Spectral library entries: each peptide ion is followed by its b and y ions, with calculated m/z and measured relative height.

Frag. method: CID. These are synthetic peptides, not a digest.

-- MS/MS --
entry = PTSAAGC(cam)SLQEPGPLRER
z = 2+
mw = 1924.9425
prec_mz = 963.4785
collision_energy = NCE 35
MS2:
304.1616 0.020 y(2)
357.1768 0.010 b(4)
428.2140 0.020 b(5)
460.2627 0.010 y(3)
597.8331 0.010 y(10)++
641.3491 0.030 y(11)++
645.2661 0.020 b(7)
670.3995 0.040 y(5)
721.3644 0.030 y(12)++
727.4210 0.020 y(6)
732.2981 0.020 b(8)
749.8752 0.060 y(13)++
785.3937 0.070 y(14)++
811.9014 0.010 b(16)++
820.9123 0.070 y(15)++
824.4737 1.000 y(7)
845.3822 0.020 b(9)
864.4283 0.100 y(16)++
876.4227 0.030 b(17)++
914.9521 0.070 y(17)++
953.5163 0.040 y(8)
973.4407 0.030 b(10)
1081.5748 0.030 y(9)
1102.4834 0.260 b(11)
1194.6589 0.030 y(10)
1281.6909 0.030 y(11)
1466.6945 0.010 b(15)
1498.7430 0.010 y(13)
1622.7955 0.030 b(16)
1751.8381 0.140 b(17)

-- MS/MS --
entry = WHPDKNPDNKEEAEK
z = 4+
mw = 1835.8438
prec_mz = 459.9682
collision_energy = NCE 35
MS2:
324.1455 0.320 b(2)
347.1925 0.010 y(3)
353.8366 0.060 y(9)+++
389.6852 0.010 b(6)++
391.8509 0.030 y(10)+++
424.2114 0.170 y(7)++
434.5493 0.010 y(11)+++
472.8916 0.010 y(12)+++
476.2351 0.020 y(4)
495.7250 0.050 b(8)++
505.2425 1.000 y(13)+++
521.2392 0.020 b(13)+++
530.2513 0.180 y(9)++
550.9288 0.060 y(14)+++
564.2534 0.020 b(14)+++
587.2728 0.030 y(10)++
605.2777 0.020 y(5)
651.3203 0.020 y(11)++
664.3202 0.040 b(5)
708.8337 0.020 y(12)++

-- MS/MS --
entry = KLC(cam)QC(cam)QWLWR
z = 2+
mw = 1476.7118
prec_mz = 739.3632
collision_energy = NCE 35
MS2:
242.1863 0.060 b(2)
345.6567 0.015 b(5)++
361.1983 0.373 y(2)
394.7137 0.060 y(5)++
402.2169 0.075 b(3)
474.2823 0.463 y(3)
502.7257 0.075 b(7)++
530.2755 0.075 b(4)
538.7584 0.060 y(7)++
559.2677 0.104 b(8)++
618.7737 0.343 y(8)++
652.3074 0.134 b(9)++
660.3616 0.433 y(4)
675.3157 0.672 y(9)++
690.3062 0.075 b(5)
788.4202 0.254 y(5)
818.3647 0.119 b(6)
948.4509 0.702 y(6)
1004.4441 0.194 b(7)
1076.5094 0.448 y(7)
1117.5281 0.313 b(8)
1236.5400 1.000 y(8)
1303.6074 0.254 b(9)
1349.6241 0.507 y(9)

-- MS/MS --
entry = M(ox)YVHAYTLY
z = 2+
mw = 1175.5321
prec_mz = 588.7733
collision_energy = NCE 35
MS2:
182.0812 0.250 y(1)
295.1652 0.150 y(2)
311.1060 0.030 b(2)
396.2129 0.070 y(3)
410.1744 0.030 b(3)
433.7240 0.020 y(7)++
441.6944 0.110 b(7)++
498.2364 0.750 b(8)++
547.2333 0.040 b(4)
559.2762 0.020 y(4)
618.2704 0.020 b(5)
767.3723 0.030 y(6)
781.3338 0.230 b(6)
866.4407 0.090 y(7)
882.3815 0.440 b(7)
995.4655 1.000 b(8)

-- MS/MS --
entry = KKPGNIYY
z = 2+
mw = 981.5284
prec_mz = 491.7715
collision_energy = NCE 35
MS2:
182.0812 0.385 y(1)
257.1972 0.169 b(2)
319.7029 0.036 b(6)++
345.1445 0.518 y(2)
354.2500 0.060 b(3)
401.2345 1.000 b(7)++
411.2714 0.024 b(4)
427.7240 0.012 y(7)++
458.2286 0.036 y(3)
525.3143 0.072 b(5)
629.2930 0.012 y(5)
638.3984 0.410 b(6)
726.3457 0.819 y(6)
801.4617 0.422 b(7)
854.4407 0.169 y(7)

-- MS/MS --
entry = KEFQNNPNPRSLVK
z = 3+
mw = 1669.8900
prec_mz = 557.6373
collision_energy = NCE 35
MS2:
246.1812 0.010 y(2)
258.1448 0.010 b(2)
350.2292 0.030 y(6)++
381.1825 0.020 b(6)++
405.2133 0.020 b(3)
446.2973 0.020 y(4)
455.7771 0.200 y(8)++
486.7303 0.020 b(8)++
512.7985 0.040 y(9)++
533.2719 0.020 b(4)
535.2567 0.040 b(9)++
569.8200 0.070 y(10)++
613.3073 0.020 b(10)++
633.8493 0.080 y(11)++
647.3148 0.020 b(5)
656.8233 0.020 b(11)++
699.4512 0.220 y(6)
707.3835 0.330 y(12)++
713.3653 0.160 b(12)++
761.3577 0.060 b(6)
762.8995 0.730 b(13)++
771.9048 1.000 y(13)++
813.4941 0.020 y(7)
910.5469 0.050 y(8)
1024.5898 0.010 y(9)